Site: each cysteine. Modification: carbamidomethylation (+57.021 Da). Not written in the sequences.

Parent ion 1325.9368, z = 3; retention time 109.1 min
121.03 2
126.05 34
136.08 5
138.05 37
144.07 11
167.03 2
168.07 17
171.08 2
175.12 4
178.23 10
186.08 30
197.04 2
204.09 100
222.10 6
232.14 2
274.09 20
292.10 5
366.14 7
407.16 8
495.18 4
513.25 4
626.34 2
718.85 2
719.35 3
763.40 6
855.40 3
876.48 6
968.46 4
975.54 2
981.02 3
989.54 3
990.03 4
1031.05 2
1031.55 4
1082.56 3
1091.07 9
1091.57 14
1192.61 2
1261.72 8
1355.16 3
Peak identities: 175.12 is y1 | 513.25 is y4 | 626.34 is y5 | 763.40 is y6 | 876.48 is y7 | 975.54 is y8 | 138.05 is HexNAc fragment | 144.07 is HexNAc fragment | 168.07 is HexNAc-2H2O | 186.08 is HexNAc-H2O | 204.09 is HexNAc | 274.09 is NeuAc-H2O | 292.10 is NeuAc | 366.14 is HexHexNAc | 989.54 is Y0++ | 1091.07 is Y1++ | 1192.61 is Y2++ | 990.03 is Y0++ M+1 | 1091.57 is Y1++ M+1
Suggested sequence: NSFN[Glycan:HexNAc6Hex3NeuAc1]ISNLLVLHLSHNR at M+2 (very likely, 90%)
Modifications: an N-glycan of composition HexNAc6Hex3NeuAc1 on N4
Formula: C164H265N35O78
Calculated mass: 3972.7846 Da
Backbone bonds with an ion: 6 of 16
Protein match: Prolargin (PRELP, P51888)
Residues whose order the peaks leave open: N1-L9, S14-N16

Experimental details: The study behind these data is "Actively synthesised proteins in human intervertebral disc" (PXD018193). The biological source of the sample is Homo sapiens. Proteolytic enzyme: trypsin. The instrument was Orbitrap Fusion Lumos, and the fragmentation method was HCD.